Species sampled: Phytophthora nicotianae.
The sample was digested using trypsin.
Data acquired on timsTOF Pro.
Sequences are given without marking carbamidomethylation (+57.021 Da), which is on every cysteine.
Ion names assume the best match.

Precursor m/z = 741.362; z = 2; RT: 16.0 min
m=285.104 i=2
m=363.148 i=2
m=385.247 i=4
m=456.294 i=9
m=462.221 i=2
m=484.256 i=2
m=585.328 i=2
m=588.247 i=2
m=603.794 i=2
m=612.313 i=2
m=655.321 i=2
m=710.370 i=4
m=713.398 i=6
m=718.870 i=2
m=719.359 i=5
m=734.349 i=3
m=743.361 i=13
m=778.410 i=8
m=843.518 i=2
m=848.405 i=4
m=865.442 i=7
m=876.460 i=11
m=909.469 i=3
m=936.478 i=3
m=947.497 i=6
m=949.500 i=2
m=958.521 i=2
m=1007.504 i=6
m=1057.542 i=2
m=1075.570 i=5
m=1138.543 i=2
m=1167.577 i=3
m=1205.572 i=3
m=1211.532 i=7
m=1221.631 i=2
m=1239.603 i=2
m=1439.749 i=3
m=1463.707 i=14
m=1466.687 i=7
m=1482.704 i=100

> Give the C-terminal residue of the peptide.
R, that is, arginine.

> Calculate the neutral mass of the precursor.
First m/z − 1.00728, then × 2: 1480.709 Da.

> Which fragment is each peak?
[(456.294, "y(4)"), (585.328, "y(5)"), (588.247, "b(6)-H2O"), (655.321, "y(11)++"), (713.398, "y(6)"), (876.460, "y(7)"), (947.497, "y(8)"), (1057.542, "y(9)-H2O"), (1075.570, "y(9)"), (1205.572, "y(10)-NH3")]

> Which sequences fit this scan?
TASM[Oxidation]QAYQEALPR
Conf.: 0.99
Competing matches: none